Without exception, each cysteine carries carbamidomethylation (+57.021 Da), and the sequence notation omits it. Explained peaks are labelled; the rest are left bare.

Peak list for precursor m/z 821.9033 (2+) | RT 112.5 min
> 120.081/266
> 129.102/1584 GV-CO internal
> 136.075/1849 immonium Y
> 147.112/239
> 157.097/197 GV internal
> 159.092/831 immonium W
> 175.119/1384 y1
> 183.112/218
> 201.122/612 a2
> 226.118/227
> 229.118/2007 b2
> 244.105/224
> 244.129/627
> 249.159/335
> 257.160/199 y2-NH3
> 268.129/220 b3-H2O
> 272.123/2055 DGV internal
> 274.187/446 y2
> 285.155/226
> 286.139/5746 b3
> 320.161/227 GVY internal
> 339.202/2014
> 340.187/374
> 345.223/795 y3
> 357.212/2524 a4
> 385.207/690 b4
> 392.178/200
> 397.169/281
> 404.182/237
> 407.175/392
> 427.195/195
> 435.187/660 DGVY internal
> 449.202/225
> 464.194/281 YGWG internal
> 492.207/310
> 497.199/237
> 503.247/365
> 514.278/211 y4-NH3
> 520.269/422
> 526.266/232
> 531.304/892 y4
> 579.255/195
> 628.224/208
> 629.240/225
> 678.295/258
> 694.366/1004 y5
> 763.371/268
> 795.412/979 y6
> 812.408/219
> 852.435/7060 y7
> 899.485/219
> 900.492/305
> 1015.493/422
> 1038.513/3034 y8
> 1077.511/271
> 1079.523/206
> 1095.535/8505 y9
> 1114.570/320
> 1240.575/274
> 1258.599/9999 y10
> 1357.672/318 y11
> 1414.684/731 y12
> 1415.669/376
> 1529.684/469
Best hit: IDGVYGWGTYWAVR
Assignment confidence: confident, 99%
Competing matches: nothing close
Elemental formula: C79H107N19O20; Backbone bonds with an ion: 12 of 13; From protein: Spore cortex-lytic enzyme (BATR1942_09345, A0ABM5LYN7); Residues the ladder does not order: I1-D2

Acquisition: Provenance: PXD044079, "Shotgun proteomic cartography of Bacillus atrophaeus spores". Sample species: Bacillus atrophaeus ATCC 9372. The sample: strain: ATCC 9372; material: spores; extract: SDS-PAGE single band, trypsin digest. The digesting enzyme was trypsin. The measurements were made on Q Exactive HF.